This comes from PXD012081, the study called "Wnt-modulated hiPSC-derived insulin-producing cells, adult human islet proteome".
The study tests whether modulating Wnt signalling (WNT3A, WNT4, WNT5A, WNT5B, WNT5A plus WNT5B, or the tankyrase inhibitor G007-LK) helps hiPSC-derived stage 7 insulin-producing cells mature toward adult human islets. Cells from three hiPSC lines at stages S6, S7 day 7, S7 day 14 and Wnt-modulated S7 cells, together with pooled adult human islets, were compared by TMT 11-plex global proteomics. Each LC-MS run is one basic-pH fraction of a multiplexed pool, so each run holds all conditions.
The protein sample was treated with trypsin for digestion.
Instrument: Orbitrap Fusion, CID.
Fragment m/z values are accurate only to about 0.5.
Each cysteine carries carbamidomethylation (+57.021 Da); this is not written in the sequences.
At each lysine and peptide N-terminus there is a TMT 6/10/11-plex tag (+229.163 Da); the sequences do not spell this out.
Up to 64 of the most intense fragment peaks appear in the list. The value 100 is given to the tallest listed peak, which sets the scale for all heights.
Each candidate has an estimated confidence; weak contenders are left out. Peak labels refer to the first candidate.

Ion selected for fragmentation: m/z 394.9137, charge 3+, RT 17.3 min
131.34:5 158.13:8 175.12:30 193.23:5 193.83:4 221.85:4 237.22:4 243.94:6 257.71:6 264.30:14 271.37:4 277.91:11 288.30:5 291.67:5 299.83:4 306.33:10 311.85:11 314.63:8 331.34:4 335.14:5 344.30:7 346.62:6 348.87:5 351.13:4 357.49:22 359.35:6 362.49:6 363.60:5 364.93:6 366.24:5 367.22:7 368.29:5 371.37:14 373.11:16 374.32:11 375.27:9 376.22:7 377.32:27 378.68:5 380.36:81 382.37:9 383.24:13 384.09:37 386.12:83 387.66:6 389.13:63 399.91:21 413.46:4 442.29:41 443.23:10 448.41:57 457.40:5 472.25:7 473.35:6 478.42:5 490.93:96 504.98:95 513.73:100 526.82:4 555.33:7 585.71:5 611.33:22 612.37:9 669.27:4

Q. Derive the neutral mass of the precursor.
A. It is 1181.719 Da, since (m/z − 1.00728) × 3 gives that value.

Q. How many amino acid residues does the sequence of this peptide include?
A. The peptide has 9 residues.

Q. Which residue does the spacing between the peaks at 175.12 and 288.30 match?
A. The match is leucine or isoleucine (L/I): gap 113.18, residue mass 113.08.

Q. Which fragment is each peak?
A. y1 = 175.12 | y2 = 288.30 | b5^2 = 371.37 | b1 = 386.12 | parent-H2O^3 = 389.13 | b6^2 = 399.91 | y4 = 442.29 | y4 13C = 443.23 | b7^2 = 448.41 | b8^2 = 504.98 | y5 = 555.33 | y7 = 669.27

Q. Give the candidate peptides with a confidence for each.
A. RQGGLGPIR
Confidence in the match: 99%
Other possibilities: none in contention

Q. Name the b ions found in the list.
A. b1, b5, b6, b7 and b8.

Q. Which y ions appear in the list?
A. y1, y2, y4, y5 and y7.

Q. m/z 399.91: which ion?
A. The ion b6^2 accounts for m/z 399.91: the first 6 residues (RQGGLG), charge 2+.